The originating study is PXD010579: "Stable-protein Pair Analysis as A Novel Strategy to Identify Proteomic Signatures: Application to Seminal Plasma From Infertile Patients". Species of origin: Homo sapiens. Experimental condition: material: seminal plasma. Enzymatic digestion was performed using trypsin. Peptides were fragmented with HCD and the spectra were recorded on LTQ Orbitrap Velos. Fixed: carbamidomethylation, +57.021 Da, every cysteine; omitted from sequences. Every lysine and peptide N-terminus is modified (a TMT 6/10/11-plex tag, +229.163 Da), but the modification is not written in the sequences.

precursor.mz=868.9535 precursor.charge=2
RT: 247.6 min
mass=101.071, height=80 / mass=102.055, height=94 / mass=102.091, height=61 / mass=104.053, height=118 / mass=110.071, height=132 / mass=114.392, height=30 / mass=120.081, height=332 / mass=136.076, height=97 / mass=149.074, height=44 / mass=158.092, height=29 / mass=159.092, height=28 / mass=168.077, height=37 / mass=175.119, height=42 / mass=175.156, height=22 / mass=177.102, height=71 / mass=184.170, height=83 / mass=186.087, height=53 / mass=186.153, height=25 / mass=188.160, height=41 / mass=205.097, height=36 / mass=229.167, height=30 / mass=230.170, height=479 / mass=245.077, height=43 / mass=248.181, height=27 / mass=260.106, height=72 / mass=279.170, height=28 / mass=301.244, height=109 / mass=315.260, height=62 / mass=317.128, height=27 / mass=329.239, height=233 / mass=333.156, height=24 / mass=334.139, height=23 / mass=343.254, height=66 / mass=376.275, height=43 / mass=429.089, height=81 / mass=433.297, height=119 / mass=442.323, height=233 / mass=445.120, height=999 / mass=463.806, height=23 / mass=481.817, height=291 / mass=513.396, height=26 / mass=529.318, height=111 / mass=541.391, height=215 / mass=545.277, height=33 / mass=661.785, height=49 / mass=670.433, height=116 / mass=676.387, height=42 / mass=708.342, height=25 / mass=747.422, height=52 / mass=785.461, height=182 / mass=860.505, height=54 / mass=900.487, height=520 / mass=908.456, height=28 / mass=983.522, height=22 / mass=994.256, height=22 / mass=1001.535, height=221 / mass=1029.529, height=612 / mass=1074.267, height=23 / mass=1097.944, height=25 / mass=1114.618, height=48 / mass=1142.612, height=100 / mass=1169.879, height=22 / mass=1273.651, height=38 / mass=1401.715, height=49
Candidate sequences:
1. VLVEDDEIMQGFI (99%)
Modifications: only the fixed ones | Molecular formula: C75[13C]4H126N15[15N]O25S | Theoretical neutral mass: 1735.8905 Da | Mass error: +1.1 ppm | Bonds covered: 11 of 12 | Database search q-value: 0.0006 | Protein: Glycodelin (PAEP, P09466) | Position in protein: 143-155 | Taxon: Homo sapiens | Neutral mass: 1735.892 Da | Termini: one end was not made by the enzyme
Peaks accounted for: 101.071 (immonium Q); 102.055 (immonium E); 104.053 (immonium M); 120.081 (immonium F); 158.092 (int QG-CO); 177.102 (int GF-CO); 186.087 (int QG); 205.097 (int GF); 230.170 (cleaved tag); 245.077 (int ED); 260.106 (int MQ); 279.170 (y2); 301.244 (a1); 317.128 (int MQG); 329.239 (b1); 333.156 (int QGF); 442.323 (b2); 513.396 (a3); 541.391 (b3); 670.433 (b4); 785.461 (b5); 900.487 (b6); 1001.535 (a7); 1029.529 (b7); 1114.618 (a8); 1142.612 (b8); 1273.651 (b9); 1401.715 (b10)